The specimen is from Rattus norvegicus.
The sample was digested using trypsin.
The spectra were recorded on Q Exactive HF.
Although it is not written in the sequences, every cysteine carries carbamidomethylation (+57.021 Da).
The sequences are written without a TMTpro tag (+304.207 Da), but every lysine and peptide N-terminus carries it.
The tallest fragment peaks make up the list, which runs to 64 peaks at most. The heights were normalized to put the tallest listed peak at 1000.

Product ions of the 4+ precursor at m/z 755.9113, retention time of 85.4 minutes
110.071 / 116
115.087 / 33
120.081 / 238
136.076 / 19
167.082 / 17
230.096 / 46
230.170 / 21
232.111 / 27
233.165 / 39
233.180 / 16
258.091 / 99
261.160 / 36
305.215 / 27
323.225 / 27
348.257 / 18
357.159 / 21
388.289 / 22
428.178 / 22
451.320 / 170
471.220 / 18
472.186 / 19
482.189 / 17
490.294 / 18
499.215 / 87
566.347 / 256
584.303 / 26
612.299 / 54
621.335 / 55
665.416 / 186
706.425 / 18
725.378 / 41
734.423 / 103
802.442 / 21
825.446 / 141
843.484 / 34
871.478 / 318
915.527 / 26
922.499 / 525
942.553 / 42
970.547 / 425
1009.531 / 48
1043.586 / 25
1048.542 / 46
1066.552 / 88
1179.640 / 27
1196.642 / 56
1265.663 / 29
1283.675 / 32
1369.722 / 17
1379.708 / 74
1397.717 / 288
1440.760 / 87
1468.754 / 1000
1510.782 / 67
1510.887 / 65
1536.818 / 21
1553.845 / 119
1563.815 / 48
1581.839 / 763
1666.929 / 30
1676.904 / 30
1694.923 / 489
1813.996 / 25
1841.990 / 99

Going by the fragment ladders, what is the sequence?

The precursor at m/z 755.9113 with charge 4+ has a neutral mass of 3019.616 Da.

For the y series, read from the C-terminus and start from water plus a proton (19.018):
y1 451.320: +432.302 = K(+304.21)
y2 566.347: +115.027 = D
y3 665.416: +99.069 = V
y4 825.446: +160.030 = C(+57.02)
y5 922.499: +97.053 = P
y6 1009.531: +87.032 = S
y7 1066.552: +57.021 = G
y8 1179.640: +113.088 = L/I
How far from the last y ion to MH+? 1840.98 = residues not identified by this step

b ions read from the N-terminal end; the starting point is a proton (1.007):
b2 490.294: +489.287 = tentatively A + N, or G + Q, after taking off the terminal +304.21, order unknown
b3 621.335: +131.041 = M
b4 734.423: +113.088 = L/I
b5 871.478: +137.055 = H
b6 970.547: +99.069 = V
b8 1196.642: +226.095 = tentatively E + P, order unknown
b9 1283.675: +87.033 = S
b10 1397.717: +114.042 = N
b11 1468.754: +71.037 = A
b12 1581.839: +113.085 = L/I
b13 1694.923: +113.084 = L/I
b14 1841.990: +147.067 = F

Result: (489.287 Da)MLHV(226.095 Da)SNALLFLGSPCVDK, incomplete where a mass is shown. L is written for L/I.

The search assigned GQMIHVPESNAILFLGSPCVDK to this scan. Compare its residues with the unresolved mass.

489.287 = (+304.21)-GQ (calculated 489.287)
226.095 = PE (calculated 226.095)
Total: 3019.612 Da calculated, 3019.616 Da from the precursor.

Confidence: almost certain, 99%
Ion assignments: 110.071 (imm H), 120.081 (imm F), 230.096 (PC-28 internal), 233.165 (LF-28 internal), 258.091 (PC internal), 261.160 (LF internal), 305.215 (intact tag), 357.159 (PCV internal), 428.178 (PESN internal), 451.320 (y1), 472.186 (PCVD internal), 490.294 (b2), 499.215 (PESNA internal), 566.347 (y2), 612.299 (PESNAI internal), 621.335 (b3), 665.416 (y3), 706.425 (a4), 734.423 (b4), 825.446 (y4), 843.484 (a5), 871.478 (b5), 922.499 (y5), 942.553 (a6), 970.547 (b6), 1009.531 (y6), 1048.542 (y7-18), 1066.552 (y7), 1179.640 (y8), 1196.642 (b8), 1265.663 (b9-18), 1283.675 (b9), 1369.722 (a10), 1379.708 (b10-18), 1397.717 (b10), 1440.760 (a11), 1468.754 (b11), 1553.845 (a12), 1563.815 (b12-18), 1581.839 (b12), 1666.929 (a13), 1676.904 (b13-18), 1694.923 (b13), 1813.996 (a14), 1841.990 (b14)